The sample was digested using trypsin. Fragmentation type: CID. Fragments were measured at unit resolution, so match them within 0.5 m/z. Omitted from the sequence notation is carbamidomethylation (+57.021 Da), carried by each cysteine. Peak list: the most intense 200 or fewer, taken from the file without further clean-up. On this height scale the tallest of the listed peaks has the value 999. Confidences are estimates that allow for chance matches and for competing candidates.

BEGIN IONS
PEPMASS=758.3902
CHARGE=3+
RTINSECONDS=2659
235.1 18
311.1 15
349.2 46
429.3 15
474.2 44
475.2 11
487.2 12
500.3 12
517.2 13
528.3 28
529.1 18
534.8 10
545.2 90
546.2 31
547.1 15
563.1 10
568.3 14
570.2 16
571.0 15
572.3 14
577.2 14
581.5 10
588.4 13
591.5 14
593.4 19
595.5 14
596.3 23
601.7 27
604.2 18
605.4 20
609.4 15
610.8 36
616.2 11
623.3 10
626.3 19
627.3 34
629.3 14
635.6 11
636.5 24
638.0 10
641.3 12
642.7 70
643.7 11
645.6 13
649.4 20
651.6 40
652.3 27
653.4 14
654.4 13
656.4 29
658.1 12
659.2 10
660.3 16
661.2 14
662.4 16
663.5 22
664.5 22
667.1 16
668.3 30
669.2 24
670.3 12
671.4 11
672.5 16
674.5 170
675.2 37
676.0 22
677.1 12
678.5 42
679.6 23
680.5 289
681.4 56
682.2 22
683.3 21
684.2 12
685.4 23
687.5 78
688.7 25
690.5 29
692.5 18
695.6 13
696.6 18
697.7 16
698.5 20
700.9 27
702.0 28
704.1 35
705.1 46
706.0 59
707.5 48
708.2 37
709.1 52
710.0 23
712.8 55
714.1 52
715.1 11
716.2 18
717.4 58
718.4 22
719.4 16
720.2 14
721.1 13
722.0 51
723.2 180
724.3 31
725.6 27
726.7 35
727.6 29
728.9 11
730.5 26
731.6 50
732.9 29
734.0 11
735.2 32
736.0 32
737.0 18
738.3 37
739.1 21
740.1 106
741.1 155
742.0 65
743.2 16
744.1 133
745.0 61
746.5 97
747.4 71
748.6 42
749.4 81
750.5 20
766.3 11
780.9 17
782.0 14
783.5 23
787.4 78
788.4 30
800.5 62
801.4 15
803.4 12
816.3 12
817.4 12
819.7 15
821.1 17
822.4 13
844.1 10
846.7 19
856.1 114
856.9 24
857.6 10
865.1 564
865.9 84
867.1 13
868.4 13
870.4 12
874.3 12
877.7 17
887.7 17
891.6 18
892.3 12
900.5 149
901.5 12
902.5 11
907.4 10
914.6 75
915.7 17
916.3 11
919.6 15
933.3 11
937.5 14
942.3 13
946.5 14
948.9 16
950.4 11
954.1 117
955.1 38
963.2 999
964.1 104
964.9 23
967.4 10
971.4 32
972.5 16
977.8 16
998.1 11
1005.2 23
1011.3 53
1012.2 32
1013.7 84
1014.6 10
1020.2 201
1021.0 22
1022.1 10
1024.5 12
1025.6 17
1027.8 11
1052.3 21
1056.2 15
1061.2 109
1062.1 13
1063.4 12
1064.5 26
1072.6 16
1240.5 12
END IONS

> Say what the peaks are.
349.2 b3 | 474.2 y4 | 475.2 y4 isotope | 545.2 b5 or y5 | 674.5 y6 | 680.5 y19+++ | 744.1 b14++ | 787.4 y7 | 788.4 y7 isotope | 856.1 b16-H2O++ or y16-H2O++ | 865.1 y16++ or b16++ | 900.5 y8 | 901.5 y8 isotope | 954.1 y18-H2O++ | 963.2 y18++ | 971.4 y9 | 972.5 y9 isotope | 1013.7 b19++ | 1020.2 y19++ | 1064.5 b10

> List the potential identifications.
* YANPVPAHVDHTAILEAPETK: high

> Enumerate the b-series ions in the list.
b3, b10, b14 and b19.

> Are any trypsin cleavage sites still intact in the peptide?
None present.

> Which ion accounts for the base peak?
The peak at m/z 963.2 is assigned to y18++, which represents the last 18 residues (PVPAHVDHTAILEAPETK), charge 2+.